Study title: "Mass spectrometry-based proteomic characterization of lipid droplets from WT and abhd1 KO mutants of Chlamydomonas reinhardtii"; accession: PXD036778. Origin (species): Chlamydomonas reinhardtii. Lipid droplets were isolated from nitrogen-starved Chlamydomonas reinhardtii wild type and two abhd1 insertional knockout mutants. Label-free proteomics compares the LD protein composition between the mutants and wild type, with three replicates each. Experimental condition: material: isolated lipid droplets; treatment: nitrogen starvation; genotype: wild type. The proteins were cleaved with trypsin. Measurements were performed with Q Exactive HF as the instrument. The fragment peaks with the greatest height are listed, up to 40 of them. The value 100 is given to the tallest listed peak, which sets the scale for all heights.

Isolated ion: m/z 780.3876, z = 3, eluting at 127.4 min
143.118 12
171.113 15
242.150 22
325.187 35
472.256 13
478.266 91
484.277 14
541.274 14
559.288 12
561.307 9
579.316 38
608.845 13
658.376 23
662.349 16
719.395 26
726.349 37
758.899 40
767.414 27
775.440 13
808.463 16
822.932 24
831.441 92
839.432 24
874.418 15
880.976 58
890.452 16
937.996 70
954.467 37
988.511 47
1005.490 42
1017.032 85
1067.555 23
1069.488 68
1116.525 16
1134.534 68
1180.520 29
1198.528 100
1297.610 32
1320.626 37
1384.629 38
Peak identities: y4 = 478.266, y5 = 579.316, y6 = 726.349, y7 = 839.432, y8 = 954.467, y9 = 1069.488, y10 = 1198.528, y11 = 1297.610, y12 = 1384.629, b2 = 171.113, b3 = 242.150, b5 = 484.277, b8 = 808.463, y5-H2O = 561.307, y6-CH4SO = 662.349, y7-CH4SO = 775.440, y9-CH4SO = 1005.490, y10-CH4SO = 1134.534, y10-H2O = 1180.520, y12-CH4SO = 1320.626, a2 = 143.118, int. PVQ = 325.187, int. PVQF = 472.256, int. PVQFS = 559.288
Proposed sequence: AVALEPVQFSVEDDLM[Oxidation]TPSFK 99%
Bond coverage: 13 of 20 | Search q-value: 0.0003 | Protein match: Long-chain-fatty-acid--CoA ligase (CHLRE_13g566650v5, A0A2K3CZB0) | Residues: 635-655 | Taxon: Chlamydomonas reinhardtii | Neutral mass: 2338.141 Da | Order taken from the database: A1-V2, L4-E5, P6-Q8, P18-K21